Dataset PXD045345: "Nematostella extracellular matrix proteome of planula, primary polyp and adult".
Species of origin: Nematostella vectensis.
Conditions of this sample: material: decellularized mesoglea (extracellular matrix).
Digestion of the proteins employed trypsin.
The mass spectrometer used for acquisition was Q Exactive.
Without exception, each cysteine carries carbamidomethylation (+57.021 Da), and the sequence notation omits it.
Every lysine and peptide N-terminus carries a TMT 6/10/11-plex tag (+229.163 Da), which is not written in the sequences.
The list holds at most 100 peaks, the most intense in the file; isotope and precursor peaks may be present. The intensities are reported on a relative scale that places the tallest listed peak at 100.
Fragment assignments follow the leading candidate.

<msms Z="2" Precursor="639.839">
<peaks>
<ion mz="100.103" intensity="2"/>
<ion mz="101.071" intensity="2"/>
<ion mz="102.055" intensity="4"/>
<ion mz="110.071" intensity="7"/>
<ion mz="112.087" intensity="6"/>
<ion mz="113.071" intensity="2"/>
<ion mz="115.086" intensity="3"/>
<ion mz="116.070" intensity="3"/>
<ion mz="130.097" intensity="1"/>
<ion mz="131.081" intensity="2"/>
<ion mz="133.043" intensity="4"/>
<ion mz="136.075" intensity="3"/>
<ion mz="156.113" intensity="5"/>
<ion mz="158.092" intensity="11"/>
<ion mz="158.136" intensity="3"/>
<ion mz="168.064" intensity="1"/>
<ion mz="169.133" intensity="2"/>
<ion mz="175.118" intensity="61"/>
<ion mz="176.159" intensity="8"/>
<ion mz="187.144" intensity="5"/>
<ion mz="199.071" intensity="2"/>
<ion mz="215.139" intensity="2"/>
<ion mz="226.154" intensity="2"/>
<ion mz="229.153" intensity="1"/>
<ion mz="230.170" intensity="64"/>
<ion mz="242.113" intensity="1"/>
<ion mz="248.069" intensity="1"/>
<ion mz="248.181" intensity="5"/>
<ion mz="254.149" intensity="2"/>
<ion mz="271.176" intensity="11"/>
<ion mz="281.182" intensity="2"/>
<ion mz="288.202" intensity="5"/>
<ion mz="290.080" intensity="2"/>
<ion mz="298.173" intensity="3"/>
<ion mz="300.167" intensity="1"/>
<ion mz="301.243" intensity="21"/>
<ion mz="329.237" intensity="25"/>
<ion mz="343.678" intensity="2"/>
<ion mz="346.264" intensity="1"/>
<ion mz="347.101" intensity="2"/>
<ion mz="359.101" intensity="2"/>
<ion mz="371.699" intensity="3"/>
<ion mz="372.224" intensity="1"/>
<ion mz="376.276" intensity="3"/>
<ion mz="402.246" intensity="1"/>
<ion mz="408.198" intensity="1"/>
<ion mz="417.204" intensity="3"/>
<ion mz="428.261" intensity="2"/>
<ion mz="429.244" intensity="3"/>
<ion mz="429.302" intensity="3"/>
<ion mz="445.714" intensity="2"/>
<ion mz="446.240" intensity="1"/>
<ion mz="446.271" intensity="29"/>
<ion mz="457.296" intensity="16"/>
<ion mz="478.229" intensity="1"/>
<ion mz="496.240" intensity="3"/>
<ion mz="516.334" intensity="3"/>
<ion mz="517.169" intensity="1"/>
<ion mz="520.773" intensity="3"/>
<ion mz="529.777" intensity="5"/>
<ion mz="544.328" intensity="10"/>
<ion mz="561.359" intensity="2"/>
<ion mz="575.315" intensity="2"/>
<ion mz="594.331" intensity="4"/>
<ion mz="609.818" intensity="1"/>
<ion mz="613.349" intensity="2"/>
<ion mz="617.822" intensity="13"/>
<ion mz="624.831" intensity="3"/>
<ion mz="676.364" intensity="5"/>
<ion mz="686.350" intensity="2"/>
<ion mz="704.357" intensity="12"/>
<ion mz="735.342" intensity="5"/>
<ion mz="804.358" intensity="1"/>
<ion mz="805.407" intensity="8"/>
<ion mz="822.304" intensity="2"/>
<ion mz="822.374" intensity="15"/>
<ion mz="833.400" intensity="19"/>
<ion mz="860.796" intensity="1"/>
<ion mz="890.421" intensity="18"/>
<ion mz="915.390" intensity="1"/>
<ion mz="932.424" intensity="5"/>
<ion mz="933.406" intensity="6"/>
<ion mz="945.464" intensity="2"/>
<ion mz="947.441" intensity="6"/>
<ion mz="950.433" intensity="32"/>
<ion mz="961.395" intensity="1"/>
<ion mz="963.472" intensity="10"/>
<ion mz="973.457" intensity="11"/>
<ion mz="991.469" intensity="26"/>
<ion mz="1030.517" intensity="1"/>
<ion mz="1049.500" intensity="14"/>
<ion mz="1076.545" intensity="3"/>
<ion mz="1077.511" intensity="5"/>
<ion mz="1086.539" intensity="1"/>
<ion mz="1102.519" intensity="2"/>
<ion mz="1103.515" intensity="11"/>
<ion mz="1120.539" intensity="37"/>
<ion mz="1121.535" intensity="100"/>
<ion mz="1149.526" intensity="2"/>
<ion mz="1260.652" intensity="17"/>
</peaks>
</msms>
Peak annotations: 175.118: y1 +R | 288.202: y2 +I | 446.271: y4 +GT | 575.315: y5 +E | 735.342: y6 +C | 822.374: y7 +S | 950.433: y8 +Q | 329.237: b1 +V | 457.296: b2 +Q | 544.328: b3 +S | 704.357: b4 +C | 833.400: b5 +E | 890.421: b6 +G | 991.469: b7 +T | 158.092: y1-NH3 | 271.176: y2-NH3 | 372.224: y3-NH3 | 428.261: y4-H2O | 429.244: y4-NH3 | 804.358: y7-H2O | 932.424: y8-H2O | 933.406: y8-NH3 | 686.350: b4-H2O | 973.457: b7-H2O | 1086.539: b8-H2O | 301.243: a1 | 429.302: a2 | 516.334: a3 | 676.364: a4 | 805.407: a5 | 963.472: a7 | 187.144: int TI-CO | 215.139: int TI | 248.069: int SC | 290.080: int CE | 347.101: int CEG | 101.071: immonium Q | 102.055: immonium E | 112.087: immonium R-NH3 | 133.043: immonium C(cam) | 230.170: whole tag
Candidates:
1) VQSCEGTIR | 99%
Modified residues: only the fixed ones
Molecular formula: C49[13C]4H92N15[15N]O18S
Theoretical neutral mass: 1277.6601 Da
Bonds covered: 8 of 8
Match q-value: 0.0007
Species: Nematostella vectensis
Residues whose order the peaks leave open: none